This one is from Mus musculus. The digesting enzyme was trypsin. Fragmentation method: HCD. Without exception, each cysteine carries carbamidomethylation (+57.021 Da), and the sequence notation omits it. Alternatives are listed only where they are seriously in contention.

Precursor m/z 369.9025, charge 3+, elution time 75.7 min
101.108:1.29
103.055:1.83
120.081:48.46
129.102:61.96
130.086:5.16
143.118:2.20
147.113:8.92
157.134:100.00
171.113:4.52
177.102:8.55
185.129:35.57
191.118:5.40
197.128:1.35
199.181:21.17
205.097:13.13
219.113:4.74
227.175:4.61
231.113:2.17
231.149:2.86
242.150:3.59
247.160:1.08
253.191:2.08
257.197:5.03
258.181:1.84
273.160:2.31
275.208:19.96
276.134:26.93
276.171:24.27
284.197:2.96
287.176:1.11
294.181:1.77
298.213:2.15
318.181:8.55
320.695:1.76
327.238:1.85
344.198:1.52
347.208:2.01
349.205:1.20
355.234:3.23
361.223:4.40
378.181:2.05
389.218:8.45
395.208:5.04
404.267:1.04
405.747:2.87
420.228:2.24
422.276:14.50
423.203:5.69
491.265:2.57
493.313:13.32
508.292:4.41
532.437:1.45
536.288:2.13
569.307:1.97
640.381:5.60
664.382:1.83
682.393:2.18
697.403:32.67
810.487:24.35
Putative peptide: IAILGFAFKK
Match probability: 99%
Modified residues: none | Chemical formula: C56H90N12O11 | Calculated monoisotopic mass: 1106.6852 Da | Mass error: +0.4 ppm | Share of listed intensity explained: 91% | Cleavages seen: 8 of 9 | Measured neutral mass: 1106.686 Da | Residues whose order the peaks leave open: I1-A2
Fragment matches:
147.11: y1
275.21: y2
422.28: y3
493.31: y4
247.16: y4++
640.38: y5
320.70: y5++
697.40: y6
349.21: y6++
810.49: y7
405.75: y7++
185.13: b2
298.21: b3
129.10: y1-H2O
130.09: y1-NH3
257.20: y2-H2O
258.18: y2-NH3
404.27: y3-H2O
157.13: a2
143.12: internal LG-CO
171.11: internal LG
177.10: internal GF-CO
191.12: internal FA-CO
199.18: internal IL-CO
205.10: internal GF
219.11: internal FA
227.18: internal IL
276.13: internal GFA
276.17: internal FK
284.20: internal ILG
318.18: internal LGF
347.21: internal AFK
355.23: internal AILG
389.22: internal LGFA
423.20: internal GFAF
101.11: Imm-K
120.08: Imm-F